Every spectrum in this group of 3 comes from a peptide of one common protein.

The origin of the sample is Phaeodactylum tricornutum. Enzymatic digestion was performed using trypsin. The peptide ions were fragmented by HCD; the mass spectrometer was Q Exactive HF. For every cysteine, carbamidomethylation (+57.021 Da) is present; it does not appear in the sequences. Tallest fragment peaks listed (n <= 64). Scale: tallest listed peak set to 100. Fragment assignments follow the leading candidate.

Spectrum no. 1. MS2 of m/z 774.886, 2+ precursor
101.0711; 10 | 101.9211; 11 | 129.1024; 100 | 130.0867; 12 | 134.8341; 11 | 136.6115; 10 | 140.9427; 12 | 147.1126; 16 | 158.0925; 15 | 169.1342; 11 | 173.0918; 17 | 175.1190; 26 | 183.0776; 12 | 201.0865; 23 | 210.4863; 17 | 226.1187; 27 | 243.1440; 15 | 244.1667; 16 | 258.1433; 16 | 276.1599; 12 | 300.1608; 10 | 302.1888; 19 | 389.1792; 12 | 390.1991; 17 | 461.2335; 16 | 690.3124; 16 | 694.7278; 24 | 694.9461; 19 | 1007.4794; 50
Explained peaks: 147.1126 -> y1 +K; 276.1599 -> y2 +E; 390.1991 -> y3 +N; 461.2335 -> y4 +A; 1007.4794 -> y10; 201.0865 -> b2 +EA; 300.1608 -> b3 +V; 129.1024 -> y1-H2O; 130.0867 -> y1-NH3; 258.1433 -> y2-H2O; 183.0776 -> b2-H2O; 173.0918 -> a2
Interpretation: EAVNKGDFGAVANEK (secure)

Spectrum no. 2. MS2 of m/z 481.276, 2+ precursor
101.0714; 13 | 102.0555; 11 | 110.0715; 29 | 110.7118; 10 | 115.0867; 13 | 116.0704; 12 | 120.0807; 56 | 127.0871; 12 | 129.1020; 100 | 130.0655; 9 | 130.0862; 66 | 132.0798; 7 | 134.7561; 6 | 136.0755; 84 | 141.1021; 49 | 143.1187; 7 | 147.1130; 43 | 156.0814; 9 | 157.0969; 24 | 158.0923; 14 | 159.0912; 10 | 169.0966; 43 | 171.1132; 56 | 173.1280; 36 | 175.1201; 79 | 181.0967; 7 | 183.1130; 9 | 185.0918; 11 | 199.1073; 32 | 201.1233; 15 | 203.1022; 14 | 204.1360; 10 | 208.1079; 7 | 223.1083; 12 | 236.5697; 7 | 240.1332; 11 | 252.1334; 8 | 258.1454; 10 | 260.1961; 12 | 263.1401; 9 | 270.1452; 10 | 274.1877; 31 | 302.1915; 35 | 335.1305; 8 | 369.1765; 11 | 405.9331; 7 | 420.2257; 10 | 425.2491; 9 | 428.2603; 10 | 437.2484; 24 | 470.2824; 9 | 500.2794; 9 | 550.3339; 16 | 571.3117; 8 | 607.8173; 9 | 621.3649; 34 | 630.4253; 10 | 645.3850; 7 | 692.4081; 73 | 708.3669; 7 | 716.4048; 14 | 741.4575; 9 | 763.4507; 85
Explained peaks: 175.1201 -> y1 +R; 274.1877 -> y2 +V; 437.2484 -> y3 +Y; 550.3339 -> y4 +I; 621.3649 -> y5 +A; 692.4081 -> y6 +A; 763.4507 -> y7 +A; 199.1073 -> b2 +TP; 270.1452 -> b3 +A; 158.0923 -> y1-NH3; 420.2257 -> y3-NH3; 181.0967 -> b2-H2O; 252.1334 -> b3-H2O; 171.1132 -> a2; 240.1332 -> internal-PAA; 136.0755 -> imm(Y)
Interpretation: TPAAAIYVR (secure)

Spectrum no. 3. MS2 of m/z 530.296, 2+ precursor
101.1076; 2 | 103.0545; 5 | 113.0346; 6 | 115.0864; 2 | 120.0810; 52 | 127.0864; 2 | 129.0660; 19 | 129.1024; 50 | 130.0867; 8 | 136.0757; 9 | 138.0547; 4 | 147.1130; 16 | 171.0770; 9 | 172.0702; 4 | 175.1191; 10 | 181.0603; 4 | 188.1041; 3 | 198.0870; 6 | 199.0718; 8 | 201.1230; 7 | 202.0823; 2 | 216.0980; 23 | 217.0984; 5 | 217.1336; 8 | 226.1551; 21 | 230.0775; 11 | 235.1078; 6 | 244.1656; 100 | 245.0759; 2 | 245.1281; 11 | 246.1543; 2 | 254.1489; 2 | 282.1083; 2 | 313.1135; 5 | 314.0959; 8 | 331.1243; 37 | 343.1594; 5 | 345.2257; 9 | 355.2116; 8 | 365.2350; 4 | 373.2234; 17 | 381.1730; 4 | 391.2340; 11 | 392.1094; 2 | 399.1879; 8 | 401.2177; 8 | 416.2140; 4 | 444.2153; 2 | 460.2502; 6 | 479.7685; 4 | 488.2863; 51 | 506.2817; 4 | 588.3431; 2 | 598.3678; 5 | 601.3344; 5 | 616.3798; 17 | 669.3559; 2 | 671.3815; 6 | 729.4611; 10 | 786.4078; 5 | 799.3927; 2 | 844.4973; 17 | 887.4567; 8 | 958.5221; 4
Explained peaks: 147.1130 -> y1 +K; 244.1656 -> y2 +P; 391.2340 -> y3 +F; 488.2863 -> y4 +P; 616.3798 -> y5 +K; 729.4611 -> y6 +I; 365.2350 -> y6(2+); 844.4973 -> y7 +D; 958.5221 -> y8 +N; 479.7685 -> y8(2+); 216.0980 -> b2 +TN; 331.1243 -> b3 +D; 444.2153 -> b4 +I; 669.3559 -> b6 +KP; 129.1024 -> y1-H2O; 130.0867 -> y1-NH3; 226.1551 -> y2-H2O; 373.2234 -> y3-H2O; 198.0870 -> b2-H2O; 199.0718 -> b2-NH3; 313.1135 -> b3-H2O; 314.0959 -> b3-NH3; 799.3927 -> b7-NH3; 188.1041 -> a2; 416.2140 -> a4; 202.0823 -> internal-ND-CO; 217.1336 -> internal-PF-CO; 230.0775 -> internal-ND; 245.1281 -> internal-PF; 343.1594 -> internal-NDI; 101.1076 -> imm(K); 120.0810 -> imm(F)
Interpretation: TNDIKPFPK (secure)

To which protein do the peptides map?
Photosystem II Psb31 protein domain-containing protein (PTTT1_LOCUS8987, A0A8J9SXJ5).

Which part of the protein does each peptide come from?
EAVNKGDFGAVANEK (58-72), TNDIKPFPK (124-132), TPAAAIYVR (151-159).

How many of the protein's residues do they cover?
Of 159 residues, they cover 33 (21%).